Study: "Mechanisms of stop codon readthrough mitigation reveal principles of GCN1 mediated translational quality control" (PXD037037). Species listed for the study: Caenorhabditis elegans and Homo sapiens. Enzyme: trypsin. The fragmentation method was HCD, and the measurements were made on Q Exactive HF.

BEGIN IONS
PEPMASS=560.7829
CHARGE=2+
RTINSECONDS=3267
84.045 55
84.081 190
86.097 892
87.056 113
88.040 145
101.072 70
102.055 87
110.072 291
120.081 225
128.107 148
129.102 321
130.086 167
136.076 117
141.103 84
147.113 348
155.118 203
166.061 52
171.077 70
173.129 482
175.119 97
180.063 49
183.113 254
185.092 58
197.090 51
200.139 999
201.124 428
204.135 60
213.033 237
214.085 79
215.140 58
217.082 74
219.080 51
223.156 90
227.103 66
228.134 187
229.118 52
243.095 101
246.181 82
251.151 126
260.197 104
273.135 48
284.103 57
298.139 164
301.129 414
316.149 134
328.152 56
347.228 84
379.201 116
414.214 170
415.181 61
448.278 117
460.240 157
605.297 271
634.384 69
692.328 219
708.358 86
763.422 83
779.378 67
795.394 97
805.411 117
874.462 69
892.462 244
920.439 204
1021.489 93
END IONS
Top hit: VTDISPETMK
Posterior probability: 0.99
PTMs: none; Elemental formula: C47H81N11O18S; Intensity explained: 45%; From protein: Insulin-degrading enzyme (CELE_F44E7.4, O16249); Protein positions: 525-534; Neutral mass: 1119.551 Da; Residues the ladder does not order: P6-E7, T8-M9
What each peak is: 84.045 = Imm-E-H2O, 84.081 = Imm-K-NH3, 86.097 = Imm-L/I, 88.040 = Imm-D, 102.055 = Imm-E, 129.102 = y1-H2O, 130.086 = y1-NH3, 147.113 = y1, 173.129 = a2, 183.113 = b2-H2O, 201.124 = b2, 298.139 = b3-H2O, 316.149 = b3, 328.152 = int. PET, 379.201 = y3, 415.181 = int. SPET, 605.297 = y5, 692.328 = y6, 805.411 = y7, 920.439 = y8, 1021.489 = y9
Apparently also in the isolation window: NIEESVTTVK, charge 2, m/z 560.30; its peaks: 228.134 = b2, 246.181 = y2, 347.228 = y3, 448.278 = y4, 763.422 = y7, 892.462 = y8